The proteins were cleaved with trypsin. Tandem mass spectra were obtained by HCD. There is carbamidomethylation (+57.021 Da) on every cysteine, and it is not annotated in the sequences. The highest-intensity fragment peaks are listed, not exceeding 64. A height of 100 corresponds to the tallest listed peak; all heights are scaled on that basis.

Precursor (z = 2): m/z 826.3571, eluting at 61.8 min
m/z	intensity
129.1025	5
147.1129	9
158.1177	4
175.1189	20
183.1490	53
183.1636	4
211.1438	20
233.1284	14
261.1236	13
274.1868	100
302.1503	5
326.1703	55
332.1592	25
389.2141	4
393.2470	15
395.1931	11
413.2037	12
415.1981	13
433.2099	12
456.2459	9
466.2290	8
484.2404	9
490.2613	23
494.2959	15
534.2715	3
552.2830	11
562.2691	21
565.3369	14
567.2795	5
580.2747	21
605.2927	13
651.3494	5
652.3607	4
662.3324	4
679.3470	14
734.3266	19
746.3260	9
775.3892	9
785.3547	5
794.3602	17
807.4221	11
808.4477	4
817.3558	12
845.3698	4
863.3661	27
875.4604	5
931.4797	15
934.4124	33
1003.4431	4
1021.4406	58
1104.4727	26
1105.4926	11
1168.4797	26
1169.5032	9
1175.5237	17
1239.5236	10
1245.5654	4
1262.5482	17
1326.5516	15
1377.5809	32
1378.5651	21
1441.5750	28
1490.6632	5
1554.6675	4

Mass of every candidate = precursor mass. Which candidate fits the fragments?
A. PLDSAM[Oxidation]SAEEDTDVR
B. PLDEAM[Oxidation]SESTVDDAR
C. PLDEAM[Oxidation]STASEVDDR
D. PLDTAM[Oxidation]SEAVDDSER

A fits best. The number of matched b and y ions is 18 for A, 6 for B, 6 for C and 6 for D.

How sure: 0.99
Peak assignments: 274.1868: y2, 1021.4406: y9, 326.1703: b3, 183.1490: a2, 934.4124: y8, 1377.5809: y13-CH4SO, 1441.5750: y13, 863.3661: y7, 1168.4797: y10, 1104.4727: y10-CH4SO, 490.2613: y4, 211.1438: b2, 175.1189: y1, 734.3266: y6, 1262.5482: y12-CH4SO, 1175.5237: y11-CH4SO, 794.3602: precursor-CH4SO++, 1326.5516: y12, 605.2927: y5, 817.3558: precursor-H2O++, 413.2037: b4, 395.1931: b4-H2O, 1239.5236: y11, 456.2459: a5, 484.2404: b5, 466.2290: b5-H2O, 1490.6632: y14-CH4SO, 567.2795: b6-CH4SO, 1554.6675: y14, 1003.4431: y9-H2O, 389.2141: y3, 845.3698: y7-H2O